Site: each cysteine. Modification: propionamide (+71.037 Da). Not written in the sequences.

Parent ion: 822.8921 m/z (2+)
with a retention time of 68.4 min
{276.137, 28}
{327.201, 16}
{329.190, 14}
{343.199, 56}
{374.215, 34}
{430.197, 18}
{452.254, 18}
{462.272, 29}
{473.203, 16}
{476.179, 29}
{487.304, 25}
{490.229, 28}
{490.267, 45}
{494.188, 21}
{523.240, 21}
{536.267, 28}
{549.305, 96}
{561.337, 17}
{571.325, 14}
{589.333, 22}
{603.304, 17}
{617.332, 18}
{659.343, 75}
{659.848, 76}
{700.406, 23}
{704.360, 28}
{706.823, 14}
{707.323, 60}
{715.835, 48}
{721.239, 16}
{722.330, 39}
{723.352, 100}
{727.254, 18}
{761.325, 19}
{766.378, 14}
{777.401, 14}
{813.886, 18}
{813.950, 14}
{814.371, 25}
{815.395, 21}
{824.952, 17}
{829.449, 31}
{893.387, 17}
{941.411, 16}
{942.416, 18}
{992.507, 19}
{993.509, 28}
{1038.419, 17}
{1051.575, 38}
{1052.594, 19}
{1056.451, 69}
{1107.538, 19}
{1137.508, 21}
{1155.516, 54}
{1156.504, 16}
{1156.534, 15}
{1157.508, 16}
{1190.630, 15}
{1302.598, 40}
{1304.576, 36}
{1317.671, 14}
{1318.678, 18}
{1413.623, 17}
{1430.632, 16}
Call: TIQFVDW(+31.99)CPTGFK - 0.90
Modifications: dioxidation on W7; Formula: C76H109N17O22S; Monoisotopic mass: 1643.7654 Da; Mass error: +2.6 ppm; Bonds covered: 8 of 12; Residues the ladder does not order: T1-I2, T10-K13
Fragment ions:
276.137,internal QF
343.199,b3
452.254,y4
462.272,a4
490.229,internal QFVD
490.267,b4
549.305,y5
571.325,b5-H2O
589.333,b5
704.360,b6
706.823,y11-H2O++
707.323,y11-NH3++
715.835,y11++
723.352,y6
813.886,prec-H2O++
814.371,prec-NH3++
941.411,y7
942.416,y7 iso1
1038.419,y8-H2O
1056.451,y8
1137.508,y9-H2O
1155.516,y9
1302.598,y10
1413.623,y11-NH3
1430.632,y11

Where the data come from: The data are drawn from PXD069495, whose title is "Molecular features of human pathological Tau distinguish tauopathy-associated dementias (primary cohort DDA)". Sample: Homo sapiens. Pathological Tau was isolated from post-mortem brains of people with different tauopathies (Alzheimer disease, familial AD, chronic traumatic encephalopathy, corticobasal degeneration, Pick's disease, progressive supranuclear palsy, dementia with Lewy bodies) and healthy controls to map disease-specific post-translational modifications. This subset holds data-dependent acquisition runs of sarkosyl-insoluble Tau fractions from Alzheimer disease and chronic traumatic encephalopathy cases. Recorded for this sample: material: cerebral cortex; clinical group: chronic traumatic encephalopathy; extract: sarkosyl-insoluble fraction. The protease used was trypsin. Acquired on timsTOF Pro.